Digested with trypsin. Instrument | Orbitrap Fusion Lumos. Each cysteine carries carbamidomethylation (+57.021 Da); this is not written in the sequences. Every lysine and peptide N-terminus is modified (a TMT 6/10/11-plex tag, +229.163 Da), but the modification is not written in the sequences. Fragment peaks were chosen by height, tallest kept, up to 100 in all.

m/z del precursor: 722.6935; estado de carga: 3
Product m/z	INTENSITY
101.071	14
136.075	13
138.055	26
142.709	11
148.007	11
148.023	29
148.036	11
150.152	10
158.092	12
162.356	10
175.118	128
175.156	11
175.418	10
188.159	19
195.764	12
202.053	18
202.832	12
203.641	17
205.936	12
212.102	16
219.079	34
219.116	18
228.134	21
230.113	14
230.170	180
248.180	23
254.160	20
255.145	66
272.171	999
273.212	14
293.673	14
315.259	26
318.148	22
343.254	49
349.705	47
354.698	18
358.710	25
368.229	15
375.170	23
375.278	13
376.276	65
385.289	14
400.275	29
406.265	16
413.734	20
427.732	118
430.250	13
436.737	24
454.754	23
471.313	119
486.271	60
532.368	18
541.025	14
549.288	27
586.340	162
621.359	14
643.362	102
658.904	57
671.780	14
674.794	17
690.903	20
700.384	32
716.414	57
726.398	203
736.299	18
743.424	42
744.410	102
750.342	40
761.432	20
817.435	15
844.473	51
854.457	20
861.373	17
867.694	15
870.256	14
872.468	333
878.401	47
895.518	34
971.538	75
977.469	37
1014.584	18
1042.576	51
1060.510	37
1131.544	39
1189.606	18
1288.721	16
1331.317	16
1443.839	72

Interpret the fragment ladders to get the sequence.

The precursor ion (m/z 722.6935, charge 3+) has a neutral mass of 2165.059 Da.

With water plus a proton (19.018) as the starting point, the y ladder from the C-terminus reads:
y1 175.118: +156.100 = R
y2 272.171: +97.053 = P
y? 750.342: +478.171 = an unread stretch
y? 878.401: +128.059 = Q
y? 977.469: +99.068 = V
From the last y ion up to MH+: 1188.60 = an unread stretch

Beginning at a proton (1.007), read the b ions from the N-terminus:
b1 343.254: +342.247 = L/I with the terminal +229.16
b2 400.275: +57.021 = G
b3 471.313: +71.038 = A
b4 586.340: +115.027 = D
b5 643.362: +57.022 = G
b6 744.410: +101.048 = T
b7 872.468: +128.058 = Q
b8 971.538: +99.070 = V
b9 1042.576: +71.038 = A
b10 1189.606: +147.030 = M(+15.99)

That gives LGADGTQVAM(ox)VQ<478.171>PR; these steps do not settle the rest. L = Leu or Ile.

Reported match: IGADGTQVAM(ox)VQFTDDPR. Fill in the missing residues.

- FTDD: calculated 478.170, observed 478.171
Total: 2165.063 Da calculated, 2165.059 Da from the precursor.

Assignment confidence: confident
Matched peaks: 175.118 [y1]; 272.171 [y2]; 750.342 [y6]; 878.401 [y7]; 977.469 [y8]; 343.254 [b1]; 400.275 [b2]; 471.313 [b3]; 586.340 [b4]; 643.362 [b5]; 744.410 [b6]; 872.468 [b7]; 971.538 [b8]; 1042.576 [b9]; 1189.606 [b10]; 158.092 [y1-NH3]; 254.160 [y2-H2O]; 255.145 [y2-NH3]; 861.373 [y7-NH3]; 1060.510 [y9-CH4SO]; 1131.544 [y10-CH4SO]; 726.398 [b6-H2O]; 854.457 [b7-H2O]; 315.259 [a1]; 716.414 [a6]; 844.473 [a7]; 1014.584 [a9]; 212.102 [TQ-H2O internal]; 219.079 [AM(ox) internal]; 228.134 [QV internal]; 230.113 [TQ internal]; 318.148 [VAM(ox) internal]; 375.170 [M(ox)VQ internal]; 101.071 [Imm-Q]; 230.170 [intact tag]